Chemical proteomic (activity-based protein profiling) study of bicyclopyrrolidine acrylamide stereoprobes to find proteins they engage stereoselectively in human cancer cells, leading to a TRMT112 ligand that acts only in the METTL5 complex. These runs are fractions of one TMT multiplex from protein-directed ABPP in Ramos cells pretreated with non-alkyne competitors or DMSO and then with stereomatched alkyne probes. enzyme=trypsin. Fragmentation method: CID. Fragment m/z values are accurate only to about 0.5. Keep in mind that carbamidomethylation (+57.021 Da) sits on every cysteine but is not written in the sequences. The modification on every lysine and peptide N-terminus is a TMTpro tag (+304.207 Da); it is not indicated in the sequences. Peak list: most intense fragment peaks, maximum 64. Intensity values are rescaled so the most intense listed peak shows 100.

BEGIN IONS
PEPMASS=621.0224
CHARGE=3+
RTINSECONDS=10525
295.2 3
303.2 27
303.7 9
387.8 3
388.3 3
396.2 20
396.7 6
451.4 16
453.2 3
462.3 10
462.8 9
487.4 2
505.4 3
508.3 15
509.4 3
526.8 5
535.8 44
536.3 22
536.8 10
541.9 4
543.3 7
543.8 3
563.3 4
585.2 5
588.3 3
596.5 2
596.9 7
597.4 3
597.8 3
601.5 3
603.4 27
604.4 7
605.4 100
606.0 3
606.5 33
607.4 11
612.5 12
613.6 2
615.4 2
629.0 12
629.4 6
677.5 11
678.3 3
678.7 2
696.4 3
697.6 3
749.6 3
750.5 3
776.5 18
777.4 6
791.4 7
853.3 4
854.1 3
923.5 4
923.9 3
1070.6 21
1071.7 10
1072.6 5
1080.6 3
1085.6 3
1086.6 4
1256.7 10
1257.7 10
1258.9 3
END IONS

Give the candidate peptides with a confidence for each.
SLTAVFM[+15.9949]WPGK (confident)

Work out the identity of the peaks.
303.2 y3^2, 396.2 y4^2, 451.4 y1, 462.3 b6^2, 487.4 b2-H2O, 505.4 b2, 508.3 y2, 509.4 y2 isotope, 535.8 b7^2, 543.3 y6^2, 605.4 y3, 677.5 b4, 678.3 b4 isotope, 776.5 b5, 777.4 b5 isotope, 791.4 y4, 1070.6 b7, 1071.7 b7 isotope, 1085.6 y6, 1256.7 b8, 1257.7 b8 isotope

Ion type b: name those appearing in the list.
b2, b4, b5, b6, b7 and b8.

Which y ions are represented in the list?
y1, y2, y3, y4 and y6.

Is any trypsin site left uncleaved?
None.

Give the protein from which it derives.
Equilibrative nucleoside transporter 1 (SLC29A1, Q99808), residues 346 to 356.